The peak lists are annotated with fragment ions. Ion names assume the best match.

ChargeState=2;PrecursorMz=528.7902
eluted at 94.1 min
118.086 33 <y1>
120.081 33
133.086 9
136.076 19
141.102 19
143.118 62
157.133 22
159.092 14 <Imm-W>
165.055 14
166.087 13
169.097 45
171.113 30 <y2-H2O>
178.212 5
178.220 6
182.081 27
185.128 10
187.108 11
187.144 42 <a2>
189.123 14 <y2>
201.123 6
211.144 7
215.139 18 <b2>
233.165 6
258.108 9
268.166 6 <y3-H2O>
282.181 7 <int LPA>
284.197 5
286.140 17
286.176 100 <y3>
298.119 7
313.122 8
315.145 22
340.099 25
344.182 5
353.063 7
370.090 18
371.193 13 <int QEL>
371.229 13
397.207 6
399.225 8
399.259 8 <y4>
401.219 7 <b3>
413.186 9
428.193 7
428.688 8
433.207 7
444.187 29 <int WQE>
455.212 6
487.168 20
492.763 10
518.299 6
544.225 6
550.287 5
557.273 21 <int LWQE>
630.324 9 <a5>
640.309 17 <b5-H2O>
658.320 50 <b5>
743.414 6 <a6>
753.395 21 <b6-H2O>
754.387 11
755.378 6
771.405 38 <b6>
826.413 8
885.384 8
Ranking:
1. TLWQELPAV [99%]
Molecular formula: C50H77N11O14
Calculated monoisotopic mass: 1055.5651 Da
Protein: Rho guanine nucleotide exchange factor 15 (ARHGEF15, O94989)
Observed mass: 1055.566 Da
Order taken from the database: T1-L2, Q4-E5

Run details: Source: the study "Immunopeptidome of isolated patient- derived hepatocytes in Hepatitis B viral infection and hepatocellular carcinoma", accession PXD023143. The material is from Homo sapiens. The sample: extract: HLA-I bound peptides (immunoprecipitation). The analysis was done without digesting the sample with a protease. Mass spectrometer: Orbitrap Fusion Lumos. Fragmentation method: HCD.